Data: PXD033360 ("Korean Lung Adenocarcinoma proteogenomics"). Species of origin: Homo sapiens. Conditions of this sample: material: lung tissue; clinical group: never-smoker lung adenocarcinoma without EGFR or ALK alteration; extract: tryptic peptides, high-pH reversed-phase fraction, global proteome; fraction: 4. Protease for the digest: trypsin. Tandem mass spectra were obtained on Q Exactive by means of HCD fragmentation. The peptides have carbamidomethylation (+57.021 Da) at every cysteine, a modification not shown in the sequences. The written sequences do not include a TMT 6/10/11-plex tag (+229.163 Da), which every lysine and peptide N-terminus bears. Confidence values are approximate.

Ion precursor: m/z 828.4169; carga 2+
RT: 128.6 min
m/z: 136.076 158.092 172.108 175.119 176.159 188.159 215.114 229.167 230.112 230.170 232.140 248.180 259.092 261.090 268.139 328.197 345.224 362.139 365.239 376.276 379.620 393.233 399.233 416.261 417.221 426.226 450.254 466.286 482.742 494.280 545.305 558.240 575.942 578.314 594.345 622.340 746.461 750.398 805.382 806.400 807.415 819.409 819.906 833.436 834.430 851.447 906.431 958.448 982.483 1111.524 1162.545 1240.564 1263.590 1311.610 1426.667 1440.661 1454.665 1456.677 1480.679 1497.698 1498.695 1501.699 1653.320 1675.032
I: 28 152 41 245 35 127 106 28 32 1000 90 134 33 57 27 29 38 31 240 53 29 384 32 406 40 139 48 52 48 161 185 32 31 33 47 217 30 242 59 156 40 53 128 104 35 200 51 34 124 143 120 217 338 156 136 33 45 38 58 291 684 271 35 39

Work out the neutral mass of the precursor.
1654.819 Da, calculated as (m/z − 1.00728) × 2.

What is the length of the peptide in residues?
Residues: 12.

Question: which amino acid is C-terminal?
The residue is arginine (R).

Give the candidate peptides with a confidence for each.
YTQQTMEEALGR [firm, 99%]

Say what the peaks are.
whole tag	230.170
y4	416.261
b1	393.233
y11	1263.590
y1	175.119
b4	750.398
a1	365.239
b8	1240.564
b3	622.340
b5	851.447
y5	545.305
b2	494.280
b9	1311.610
y1-NH3	158.092
b7	1111.524
precursor-NH3++	819.906
b6	982.483
y10	1162.545
y2-NH3	215.114
b5-H2O	833.436
y2	232.140
y7	805.382
internal-ME	261.090
precursor-H2O++	819.409
a2	466.286
y8	906.431
a3	594.345
y3	345.224
b5-NH3	834.430
internal-EE	259.092
y4-NH3	399.233
internal-TQ	230.112
internal-TME	362.139
y3-NH3	328.197
imm Y	136.076

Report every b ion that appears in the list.
b1, b2, b3, b4, b5, b6, b7, b8 and b9.

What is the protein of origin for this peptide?
von Willebrand factor A domain-containing protein 5A (VWA5A, O00534), residues 345 to 356.

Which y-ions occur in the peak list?
y1, y2, y3, y4, y5, y7, y8, y10 and y11.